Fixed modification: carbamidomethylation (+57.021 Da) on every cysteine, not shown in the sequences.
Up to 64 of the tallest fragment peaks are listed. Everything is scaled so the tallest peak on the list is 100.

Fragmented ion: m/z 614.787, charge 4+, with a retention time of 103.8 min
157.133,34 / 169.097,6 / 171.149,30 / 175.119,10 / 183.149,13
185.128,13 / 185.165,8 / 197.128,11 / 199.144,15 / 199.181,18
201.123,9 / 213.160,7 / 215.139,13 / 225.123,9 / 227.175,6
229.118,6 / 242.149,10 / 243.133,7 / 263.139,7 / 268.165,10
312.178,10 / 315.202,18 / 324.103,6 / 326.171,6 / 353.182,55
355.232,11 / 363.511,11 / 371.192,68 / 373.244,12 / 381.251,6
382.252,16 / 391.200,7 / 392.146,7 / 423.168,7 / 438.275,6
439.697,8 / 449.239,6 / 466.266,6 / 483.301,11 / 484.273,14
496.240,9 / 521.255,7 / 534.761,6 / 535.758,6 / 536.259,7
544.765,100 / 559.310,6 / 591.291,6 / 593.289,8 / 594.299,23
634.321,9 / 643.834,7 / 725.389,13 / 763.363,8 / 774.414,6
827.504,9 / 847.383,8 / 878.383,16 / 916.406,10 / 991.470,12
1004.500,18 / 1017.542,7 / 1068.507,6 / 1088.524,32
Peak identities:
171.149 a2
175.119 y1
199.144 b2
225.123 y3++
312.178 y2
326.171 int PLD
363.511 y9+++
392.146 int FED
423.168 int CYV
439.697 y7++
449.239 y3
496.240 y8++
535.758 y9-H2O++
536.259 y9-H2O++ 13C
544.765 y9++
594.299 y10++
634.321 y5
643.834 y11++
763.363 y6
847.383 b7
878.383 y7
991.470 y8
1088.524 y9
Proposed sequence: VVFEDEQCYVVPLDENAHHR, 99%
Cleavages seen: 12 of 19
Protein match: Ribonuclease R (rnr, O67834)
Protein's organism: Aquifex aeolicus
Observed mass: 2455.119 Da

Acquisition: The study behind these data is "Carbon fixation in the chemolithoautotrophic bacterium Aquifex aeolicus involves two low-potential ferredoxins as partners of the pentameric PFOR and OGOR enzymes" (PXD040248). Derived from Aquifex aeolicus. Experimental condition: strain: VF5; material: cells; medium: SME mineral medium with thiosulfate under H2/CO2; time: late exponential phase; extract: total protein extract (5% SDS), S-Trap digestion. Digestion of the proteins employed trypsin. MS/MS on Q Exactive, fragmentation by HCD.